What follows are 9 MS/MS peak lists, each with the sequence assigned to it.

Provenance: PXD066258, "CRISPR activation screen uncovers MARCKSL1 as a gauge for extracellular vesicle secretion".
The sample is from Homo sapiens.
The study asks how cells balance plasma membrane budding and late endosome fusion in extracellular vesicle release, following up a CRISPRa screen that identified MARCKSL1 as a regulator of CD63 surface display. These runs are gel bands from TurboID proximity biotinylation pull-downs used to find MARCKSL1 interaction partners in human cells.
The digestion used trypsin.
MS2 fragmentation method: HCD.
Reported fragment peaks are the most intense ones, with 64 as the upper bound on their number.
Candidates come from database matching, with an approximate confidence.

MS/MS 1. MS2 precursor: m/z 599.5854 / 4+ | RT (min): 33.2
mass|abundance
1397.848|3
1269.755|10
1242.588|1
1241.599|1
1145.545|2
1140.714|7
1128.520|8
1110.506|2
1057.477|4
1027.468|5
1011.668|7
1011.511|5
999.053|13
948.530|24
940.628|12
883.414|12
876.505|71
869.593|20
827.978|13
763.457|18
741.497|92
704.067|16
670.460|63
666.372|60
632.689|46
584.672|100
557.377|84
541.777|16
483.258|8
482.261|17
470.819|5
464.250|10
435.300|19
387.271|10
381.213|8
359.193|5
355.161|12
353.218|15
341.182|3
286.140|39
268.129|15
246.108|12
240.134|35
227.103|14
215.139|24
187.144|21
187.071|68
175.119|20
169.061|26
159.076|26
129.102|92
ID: EGVLTGSPEQKEEAAKALGLVIR (almost certain, 99%)
Theoretical neutral mass: 2394.3118 Da
Error: +0.3 ppm
Backbone bonds with an ion: 18 of 22
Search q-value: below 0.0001
Precursor neutral mass: 2394.312 Da
Annotated peaks:
159.076: a2
169.061: b2-H2O
175.119: y1
187.071: b2
187.144: int LT-CO
215.139: int LT
227.103: int PE
246.108: int TGS
268.129: b3-H2O
286.140: b3
355.161: int PEQ
359.193: int LTGS
381.213: b4-H2O
387.271: y3
435.300: y8^2
470.819: y9^2
482.261: b5-H2O
483.258: int PEQK
557.377: y5
584.672: y16^3
632.689: y18^3
666.372: y19^3
670.460: y6
704.067: y20^3
741.497: y7
763.457: y14^2
827.978: y15^2
869.593: y8
876.505: y16^2
940.628: y9
948.530: y18^2
999.053: y19^2
1011.668: y10
1140.714: y11
1269.755: y12
1397.848: y13

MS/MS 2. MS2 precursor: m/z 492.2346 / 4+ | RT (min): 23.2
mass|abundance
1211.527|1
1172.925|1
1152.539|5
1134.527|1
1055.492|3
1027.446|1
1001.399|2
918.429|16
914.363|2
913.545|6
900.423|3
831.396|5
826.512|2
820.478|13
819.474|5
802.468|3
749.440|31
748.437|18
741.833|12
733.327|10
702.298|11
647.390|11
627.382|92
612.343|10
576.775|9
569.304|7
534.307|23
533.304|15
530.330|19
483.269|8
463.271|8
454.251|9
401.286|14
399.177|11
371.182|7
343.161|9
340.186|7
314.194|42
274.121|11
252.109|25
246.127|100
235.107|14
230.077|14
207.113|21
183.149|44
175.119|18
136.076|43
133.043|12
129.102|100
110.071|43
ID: C[+57.0215]LPIESNPHSFDSPHTK (almost certain, 99%)
Theoretical neutral mass: 1964.9051 Da
Error: +2.2 ppm
Backbone bonds with an ion: 7 of 16
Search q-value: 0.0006
Precursor neutral mass: 1964.909 Da
Annotated peaks:
110.071: immonium H
129.102: y1-H2O
133.043: a1
246.127: a2
274.121: b2
340.186: int PIE
569.304: y5
576.775: y10^2
733.327: y13-NH3^2
741.833: y13^2
831.396: y7
900.423: y8-H2O
918.429: y8
1055.492: y9
1134.527: y10-H2O
1152.539: y10

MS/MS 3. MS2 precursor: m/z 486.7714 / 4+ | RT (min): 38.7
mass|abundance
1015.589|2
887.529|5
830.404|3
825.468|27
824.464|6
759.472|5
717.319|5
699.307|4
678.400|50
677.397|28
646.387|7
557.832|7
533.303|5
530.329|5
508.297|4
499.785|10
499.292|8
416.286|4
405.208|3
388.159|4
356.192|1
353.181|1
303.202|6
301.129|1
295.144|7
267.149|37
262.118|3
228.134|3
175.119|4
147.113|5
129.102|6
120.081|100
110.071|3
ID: SYHLSELVQQILKTER (almost certain, 99%)
Theoretical neutral mass: 1943.0476 Da
Error: +4.6 ppm
Backbone bonds with an ion: 10 of 15
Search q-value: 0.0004
Precursor neutral mass: 1943.056 Da
Annotated peaks:
110.071: immonium H
175.119: y1
356.192: int VQQ
388.159: b3
405.208: y3
499.292: y8-H2O^2
499.785: y8-NH3^2
508.297: y8^2
533.303: y4
557.832: y9^2
646.387: y5
699.307: b6-H2O
717.319: b6
759.472: y6
830.404: b7
887.529: y7
1015.589: y8

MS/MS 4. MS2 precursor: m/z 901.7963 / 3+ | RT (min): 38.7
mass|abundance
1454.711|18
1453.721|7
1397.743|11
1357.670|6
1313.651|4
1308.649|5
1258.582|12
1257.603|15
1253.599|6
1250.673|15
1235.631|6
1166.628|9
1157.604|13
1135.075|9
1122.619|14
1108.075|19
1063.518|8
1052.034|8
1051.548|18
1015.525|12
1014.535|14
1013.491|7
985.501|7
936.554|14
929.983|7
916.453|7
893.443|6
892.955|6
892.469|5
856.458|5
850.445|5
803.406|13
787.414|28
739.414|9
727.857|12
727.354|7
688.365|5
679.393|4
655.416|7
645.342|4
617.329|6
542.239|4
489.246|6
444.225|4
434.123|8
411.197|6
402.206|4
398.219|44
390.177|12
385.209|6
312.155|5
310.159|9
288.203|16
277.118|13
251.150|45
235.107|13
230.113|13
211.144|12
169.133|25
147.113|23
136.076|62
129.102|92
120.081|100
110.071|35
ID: FNQVLDQFGEKFQADGTYTLIIR (highly likely, 90%)
Theoretical neutral mass: 2702.3704 Da
Error: -1.2 ppm
Backbone bonds with an ion: 10 of 22
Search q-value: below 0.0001
Precursor neutral mass: 2702.367 Da
Annotated peaks:
120.081: immonium F
136.076: immonium Y
288.203: y2
390.177: b3
489.246: b4
617.329: y11-NH3^2
727.354: b12^2
856.458: y15^2
929.983: y16^2
936.554: y8
985.501: y17-NH3^2
1051.548: y18^2
1108.075: y19^2
1122.619: y10
1157.604: y20^2
1250.673: y11
1397.743: y12
1453.721: b12

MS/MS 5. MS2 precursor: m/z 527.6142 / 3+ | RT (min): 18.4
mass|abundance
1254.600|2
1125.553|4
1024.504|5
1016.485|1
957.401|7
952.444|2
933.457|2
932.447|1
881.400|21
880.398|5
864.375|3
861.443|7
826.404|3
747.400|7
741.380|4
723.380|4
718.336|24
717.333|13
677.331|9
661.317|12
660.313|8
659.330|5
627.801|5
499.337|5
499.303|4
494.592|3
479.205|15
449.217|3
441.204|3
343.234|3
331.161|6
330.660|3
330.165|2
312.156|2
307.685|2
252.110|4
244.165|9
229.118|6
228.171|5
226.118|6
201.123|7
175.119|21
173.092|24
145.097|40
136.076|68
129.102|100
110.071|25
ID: VKVETYNDESRIK (almost certain, 99%)
Theoretical neutral mass: 1579.8206 Da
Error: +0.1 ppm
Backbone bonds with an ion: 8 of 12
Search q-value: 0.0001
Precursor neutral mass: 1579.821 Da
Annotated peaks:
129.102: y1-H2O
136.076: immonium Y
228.171: b2
307.685: y5-H2O^2
312.156: int VET-H2O
330.165: int VET
494.592: y12^3
627.801: y10^2
661.317: b11^2
677.331: y11^2
741.380: y12^2
747.400: y6
861.443: y7
1024.504: y8
1125.553: y9
1254.600: y10

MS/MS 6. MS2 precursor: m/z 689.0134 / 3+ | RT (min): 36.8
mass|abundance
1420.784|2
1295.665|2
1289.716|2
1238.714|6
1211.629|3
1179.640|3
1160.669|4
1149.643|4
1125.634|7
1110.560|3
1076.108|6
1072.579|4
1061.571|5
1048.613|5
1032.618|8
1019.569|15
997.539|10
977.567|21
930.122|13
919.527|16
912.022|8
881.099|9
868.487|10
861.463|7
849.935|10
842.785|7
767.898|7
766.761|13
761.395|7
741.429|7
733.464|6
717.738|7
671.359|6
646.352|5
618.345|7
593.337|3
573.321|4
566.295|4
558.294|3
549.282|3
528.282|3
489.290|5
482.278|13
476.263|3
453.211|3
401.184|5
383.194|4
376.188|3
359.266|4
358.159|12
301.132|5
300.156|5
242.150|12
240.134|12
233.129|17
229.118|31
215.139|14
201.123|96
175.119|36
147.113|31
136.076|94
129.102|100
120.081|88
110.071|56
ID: EAVTSC[+57.0215]QEQLDAFQVLVK (highly likely, 90%)
Theoretical neutral mass: 2064.0198 Da
Error: -0.7 ppm
Backbone bonds with an ion: 8 of 17
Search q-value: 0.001
Precursor neutral mass: 2064.018 Da
Annotated peaks:
120.081: immonium F
129.102: y1-H2O
147.113: y1
300.156: b3
359.266: y3
383.194: b4-H2O
733.464: y6
919.527: y8
1032.618: y9
1160.669: y10
1289.716: y11

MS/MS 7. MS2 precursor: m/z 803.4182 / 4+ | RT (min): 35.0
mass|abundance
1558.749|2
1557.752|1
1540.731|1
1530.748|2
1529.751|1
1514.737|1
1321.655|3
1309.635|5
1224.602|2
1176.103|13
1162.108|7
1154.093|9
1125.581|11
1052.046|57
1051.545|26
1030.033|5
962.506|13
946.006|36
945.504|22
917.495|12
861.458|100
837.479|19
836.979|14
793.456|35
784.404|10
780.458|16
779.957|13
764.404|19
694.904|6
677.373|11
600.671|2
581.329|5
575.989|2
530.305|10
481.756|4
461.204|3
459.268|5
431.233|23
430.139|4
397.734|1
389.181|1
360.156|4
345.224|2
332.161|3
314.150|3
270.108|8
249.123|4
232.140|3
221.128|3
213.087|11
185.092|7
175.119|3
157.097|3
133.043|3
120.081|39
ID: TPLRPLDPTRLQGINC[+57.0215]GPDFTPSFANLGR (almost certain, 99%)
Theoretical neutral mass: 3209.6404 Da
Error: +1.0 ppm
Backbone bonds with an ion: 16 of 28
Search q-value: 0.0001
Precursor neutral mass: 3209.644 Da
Annotated peaks:
120.081: immonium F
133.043: immonium C(cam)
157.097: int PS-CO
175.119: y1
185.092: int PS
213.087: int DP
221.128: int FT-CO
232.140: y2
249.123: int FT
270.108: int GPD
314.150: int PSF-H2O
332.161: int PSF
345.224: y3
360.156: int PDF
430.139: int C[+57.0215]GPD
431.233: y8^2
459.268: y4
461.204: int PDFT
481.756: y9^2
530.305: y5
677.373: y6
694.904: b12^2
764.404: y7
779.957: b14^2
780.458: b14^2 13C
793.456: b7
836.979: b15^2
837.479: b15^2 13C
861.458: y8
945.504: b17^2
946.006: b17^2 13C
962.506: y9
1051.545: b19^2
1052.046: b19^2 13C
1224.602: y11
1321.655: y12

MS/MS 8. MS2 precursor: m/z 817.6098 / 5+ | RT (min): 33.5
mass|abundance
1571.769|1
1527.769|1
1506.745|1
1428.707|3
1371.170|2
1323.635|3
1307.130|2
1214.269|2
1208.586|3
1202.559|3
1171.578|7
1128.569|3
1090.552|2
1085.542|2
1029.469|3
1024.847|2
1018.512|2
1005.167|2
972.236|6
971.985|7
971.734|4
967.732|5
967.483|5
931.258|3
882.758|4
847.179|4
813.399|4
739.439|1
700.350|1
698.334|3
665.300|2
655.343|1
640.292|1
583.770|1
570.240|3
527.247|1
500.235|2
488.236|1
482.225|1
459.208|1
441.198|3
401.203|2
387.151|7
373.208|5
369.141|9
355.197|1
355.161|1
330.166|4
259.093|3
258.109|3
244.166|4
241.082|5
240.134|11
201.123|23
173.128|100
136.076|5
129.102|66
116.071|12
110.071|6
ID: SIEEQLGTEIKPIPSNIDKSLYVAEYHSEPVEDEKP (highly likely, 90%)
Theoretical neutral mass: 4083.0212 Da
Error: -2.1 ppm
Backbone bonds with an ion: 14 of 35
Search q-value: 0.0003
Precursor neutral mass: 4083.013 Da
Annotated peaks:
110.071: immonium H
116.071: y1
136.076: immonium Y
173.128: a2
201.123: b2
241.082: int EE-H2O
244.166: y2
258.109: int EQ
259.093: int EE
330.166: b3
355.197: y3-H2O
369.141: int EEQ-H2O
373.208: y3
387.151: int EEQ
401.203: int LGTE
441.198: b4-H2O
459.208: b4
488.236: y4
500.235: int IEEQ
527.247: int PSNID
570.240: b5-NH3
583.770: y10^2
655.343: int PSNIDK
665.300: y11^2
698.334: y6-H2O
700.350: b6
813.399: y7
882.758: y23^3
1029.469: y9
1323.635: y23^2
1371.170: y24-H2O^2
1428.707: y25^2

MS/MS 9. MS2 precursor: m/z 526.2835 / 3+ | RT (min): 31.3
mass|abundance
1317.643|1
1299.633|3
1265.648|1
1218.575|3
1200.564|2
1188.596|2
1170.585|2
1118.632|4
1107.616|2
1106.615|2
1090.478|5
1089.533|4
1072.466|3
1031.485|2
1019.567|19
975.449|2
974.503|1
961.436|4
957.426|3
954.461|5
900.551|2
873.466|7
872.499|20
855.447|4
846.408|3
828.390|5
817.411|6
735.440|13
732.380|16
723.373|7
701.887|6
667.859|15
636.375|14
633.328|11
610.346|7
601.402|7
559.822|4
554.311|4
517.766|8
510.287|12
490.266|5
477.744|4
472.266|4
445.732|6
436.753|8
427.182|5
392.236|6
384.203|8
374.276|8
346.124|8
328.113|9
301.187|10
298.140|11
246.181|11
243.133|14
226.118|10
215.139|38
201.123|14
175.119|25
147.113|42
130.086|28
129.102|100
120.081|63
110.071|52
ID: IEDTVFHVFDKVK (almost certain, 99%)
Theoretical neutral mass: 1575.8297 Da
Error: -0.6 ppm
Backbone bonds with an ion: 11 of 12
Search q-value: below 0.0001
Precursor neutral mass: 1575.829 Da
Annotated peaks:
110.071: immonium H
120.081: immonium F
129.102: y1-H2O
130.086: y1-NH3
147.113: y1
201.123: int TV
215.139: a2
243.133: b2
246.181: y2
328.113: int EDT-H2O
346.124: int EDT
374.276: y3
384.203: int VFH
436.753: y7^2
490.266: int VFDK
510.287: y8^2
559.822: y9^2
610.346: y10^2
636.375: y5
667.859: y11^2
723.373: y12-H2O^2
732.380: y12^2
735.440: y6
872.499: y7
1019.567: y8
1118.632: y9